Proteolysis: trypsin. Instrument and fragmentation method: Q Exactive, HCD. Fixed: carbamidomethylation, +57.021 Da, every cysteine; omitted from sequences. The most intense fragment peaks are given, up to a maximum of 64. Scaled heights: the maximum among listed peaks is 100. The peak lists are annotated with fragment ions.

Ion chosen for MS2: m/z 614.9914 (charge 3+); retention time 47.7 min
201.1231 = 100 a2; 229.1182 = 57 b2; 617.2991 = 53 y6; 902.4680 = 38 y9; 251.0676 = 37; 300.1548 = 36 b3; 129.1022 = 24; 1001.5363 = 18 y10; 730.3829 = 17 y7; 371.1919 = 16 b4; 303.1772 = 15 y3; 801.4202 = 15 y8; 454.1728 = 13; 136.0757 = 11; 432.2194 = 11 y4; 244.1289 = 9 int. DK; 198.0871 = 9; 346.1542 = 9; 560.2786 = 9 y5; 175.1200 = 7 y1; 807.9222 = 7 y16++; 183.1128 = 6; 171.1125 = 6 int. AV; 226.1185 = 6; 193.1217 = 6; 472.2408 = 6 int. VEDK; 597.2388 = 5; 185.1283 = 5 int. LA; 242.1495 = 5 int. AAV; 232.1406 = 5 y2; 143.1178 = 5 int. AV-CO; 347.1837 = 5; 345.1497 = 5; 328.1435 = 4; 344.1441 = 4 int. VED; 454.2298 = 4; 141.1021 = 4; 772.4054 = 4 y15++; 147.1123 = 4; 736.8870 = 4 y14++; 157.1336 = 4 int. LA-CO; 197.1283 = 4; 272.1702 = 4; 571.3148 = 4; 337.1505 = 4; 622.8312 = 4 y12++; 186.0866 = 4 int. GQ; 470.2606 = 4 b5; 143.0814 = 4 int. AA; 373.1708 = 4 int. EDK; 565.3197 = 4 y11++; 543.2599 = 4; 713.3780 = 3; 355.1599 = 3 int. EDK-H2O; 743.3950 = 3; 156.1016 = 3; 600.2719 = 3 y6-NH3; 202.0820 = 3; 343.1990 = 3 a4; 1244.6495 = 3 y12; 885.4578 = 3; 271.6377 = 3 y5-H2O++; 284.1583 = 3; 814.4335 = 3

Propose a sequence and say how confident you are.
DLAAVEDKVTALGQEAGR
Certainty: very strong, 99%